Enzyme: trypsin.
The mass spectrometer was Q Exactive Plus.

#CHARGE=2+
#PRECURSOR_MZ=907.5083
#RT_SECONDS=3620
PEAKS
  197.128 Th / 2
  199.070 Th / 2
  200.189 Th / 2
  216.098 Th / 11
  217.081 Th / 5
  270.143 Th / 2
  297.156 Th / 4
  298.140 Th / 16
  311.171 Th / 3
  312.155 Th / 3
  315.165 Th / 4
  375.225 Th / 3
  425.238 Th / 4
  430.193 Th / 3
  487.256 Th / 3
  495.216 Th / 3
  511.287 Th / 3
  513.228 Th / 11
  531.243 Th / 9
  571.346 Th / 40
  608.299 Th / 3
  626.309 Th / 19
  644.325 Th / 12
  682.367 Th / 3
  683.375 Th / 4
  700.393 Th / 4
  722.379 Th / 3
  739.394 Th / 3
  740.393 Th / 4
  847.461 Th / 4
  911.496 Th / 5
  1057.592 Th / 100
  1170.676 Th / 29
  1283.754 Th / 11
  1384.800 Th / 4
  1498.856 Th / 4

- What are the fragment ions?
  375.225 -> y3 +LDK, 571.346 -> y5 +PV, 700.393 -> y6 +E, 847.461 -> y7 +F, 1057.592 -> y9 +PI, 1170.676 -> y10 +L, 1283.754 -> y11 +L, 1384.800 -> y12 +T, 1498.856 -> y13 +N, 217.081 -> b2 +DT, 430.193 -> b4 +VN, 531.243 -> b5 +T, 644.325 -> b6 +L, 682.367 -> y6-H2O, 199.070 -> b2-H2O, 298.140 -> b3-H2O, 513.228 -> b5-H2O, 626.309 -> b6-H2O, 739.394 -> b7-H2O, 740.393 -> b7-NH3, 197.128 -> int(PV), 216.098 -> int(NT), 297.156 -> int(TVN-H2O), 315.165 -> int(TVN), 425.238 -> int(PVLD), 487.256 -> int(PIFE), 683.375 -> int(PIFEPV)

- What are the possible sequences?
  DTVNTLLPIFEPVLDK (confidence 0.90)

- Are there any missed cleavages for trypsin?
  No, none.

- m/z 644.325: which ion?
  Peak at m/z 644.325, assigned b6: the first 6 residues (DTVNTL), charge 1+.